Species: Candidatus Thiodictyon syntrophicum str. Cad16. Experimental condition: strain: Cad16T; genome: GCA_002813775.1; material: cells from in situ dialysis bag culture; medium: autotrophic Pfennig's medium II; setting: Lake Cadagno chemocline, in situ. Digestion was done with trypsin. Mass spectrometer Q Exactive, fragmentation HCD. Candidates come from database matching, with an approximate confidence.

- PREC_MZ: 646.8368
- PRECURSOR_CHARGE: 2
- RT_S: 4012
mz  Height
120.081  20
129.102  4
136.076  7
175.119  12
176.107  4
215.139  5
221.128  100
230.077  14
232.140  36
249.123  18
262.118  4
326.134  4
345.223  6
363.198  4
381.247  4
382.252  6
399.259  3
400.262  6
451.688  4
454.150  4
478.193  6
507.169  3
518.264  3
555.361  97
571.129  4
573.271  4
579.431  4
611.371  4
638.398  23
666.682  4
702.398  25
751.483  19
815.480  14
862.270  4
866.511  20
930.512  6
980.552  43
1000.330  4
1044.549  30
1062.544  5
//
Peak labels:
175.119 → y1+
232.140 → y2+
345.223 → y3+
555.361 → y5+
702.398 → y6+
815.480 → y7+
930.512 → y8+
1044.549 → y9+
249.123 → b2+
478.193 → b4+
638.398 → y6-CH4SO+
751.483 → y7-CH4SO+
866.511 → y8-CH4SO+
980.552 → y9-CH4SO+
573.271 → b5-H2O+
221.128 → a2+
230.077 → internal ND
262.118 → internal FN
381.247 → internal PLIG
120.081 → imm F
First choice: TFNDLM(+15.99)PLIGR
Probability: 0.99
Bond coverage: 8 of 10; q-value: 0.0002; Protein match: Tellurium resistance protein terZ (THSYN_05195, A0A2K8U485); Protein positions: 179-189; Order not fixed by the main ion series: T1-F2, P7-L8